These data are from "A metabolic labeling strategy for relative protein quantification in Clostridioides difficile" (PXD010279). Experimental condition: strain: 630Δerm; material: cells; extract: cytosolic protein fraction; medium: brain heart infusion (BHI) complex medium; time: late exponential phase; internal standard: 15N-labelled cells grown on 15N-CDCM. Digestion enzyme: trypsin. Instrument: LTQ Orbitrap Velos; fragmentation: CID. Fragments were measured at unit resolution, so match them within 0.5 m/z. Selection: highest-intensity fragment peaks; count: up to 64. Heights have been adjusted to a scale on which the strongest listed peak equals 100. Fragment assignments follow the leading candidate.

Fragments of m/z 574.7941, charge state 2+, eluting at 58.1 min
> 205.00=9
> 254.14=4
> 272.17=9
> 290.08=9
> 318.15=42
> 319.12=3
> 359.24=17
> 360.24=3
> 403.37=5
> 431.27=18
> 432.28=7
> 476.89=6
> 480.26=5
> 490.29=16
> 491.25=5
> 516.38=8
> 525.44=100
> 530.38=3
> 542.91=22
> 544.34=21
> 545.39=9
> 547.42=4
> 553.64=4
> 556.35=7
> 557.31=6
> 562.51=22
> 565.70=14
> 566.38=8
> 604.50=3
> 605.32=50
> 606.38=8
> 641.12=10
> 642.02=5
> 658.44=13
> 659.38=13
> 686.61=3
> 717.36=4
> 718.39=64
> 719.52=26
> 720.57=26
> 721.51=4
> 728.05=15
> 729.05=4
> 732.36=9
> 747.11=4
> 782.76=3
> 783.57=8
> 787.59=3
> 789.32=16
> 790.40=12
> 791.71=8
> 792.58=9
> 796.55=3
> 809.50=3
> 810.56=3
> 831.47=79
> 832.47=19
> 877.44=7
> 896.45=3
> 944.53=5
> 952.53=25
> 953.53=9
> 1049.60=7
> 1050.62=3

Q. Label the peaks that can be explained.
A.
272.17  y2
359.24  y3
490.29  y4
605.32  y5
718.39  y6
831.47  y7
944.53  y8
205.00  b2
318.15  b3
431.27  b4
544.34  b5
659.38  b6
877.44  b8
254.14  y2-H2O
290.08  a3
403.37  a4
516.38  a5
565.70  prec-H2O 2+
360.24  y3 isotope
432.28  b4 isotope
491.25  y4 isotope
545.39  b5 isotope
606.38  y5 isotope
719.52  y6 isotope
832.47  y7 isotope

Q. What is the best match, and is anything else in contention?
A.
1. M(+15.99)GLLLDMSPR	high